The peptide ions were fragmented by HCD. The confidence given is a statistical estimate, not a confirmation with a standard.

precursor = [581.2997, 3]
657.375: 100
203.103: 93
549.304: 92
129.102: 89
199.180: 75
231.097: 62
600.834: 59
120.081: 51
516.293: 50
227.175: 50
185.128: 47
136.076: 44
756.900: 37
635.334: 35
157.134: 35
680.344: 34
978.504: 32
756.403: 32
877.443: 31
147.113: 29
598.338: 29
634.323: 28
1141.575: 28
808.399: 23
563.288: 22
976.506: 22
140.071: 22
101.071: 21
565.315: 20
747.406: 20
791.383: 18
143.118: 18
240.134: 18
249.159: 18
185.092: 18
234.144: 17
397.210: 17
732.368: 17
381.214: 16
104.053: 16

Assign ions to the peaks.
147.113 (y1 +K), 234.144 (y2 +S), 381.214 (y3 +F), 549.304 (y5 +PA), 680.344 (y6 +M), 808.399 (y7 +Q), 978.504 (y9 +GI), 1141.575 (y10 +Y), 635.334 (y11²⁺ +K), 756.403 (y13²⁺ +LE), 231.097 (b2 +TE), 129.102 (y1-H2O), 791.383 (y7-NH3), 747.406 (y13-H2O²⁺), 203.103 (a2), 101.071 (Q immonium), 104.053 (M immonium), 120.081 (F immonium), 136.076 (Y immonium), 756.900 (y13²⁺ M+1)

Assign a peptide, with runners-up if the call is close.
1) TELEKYGIQMPAFSK (prob. 99%)

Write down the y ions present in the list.
y1, y2, y3, y5, y6, y7, y9, y10, y11 and y13.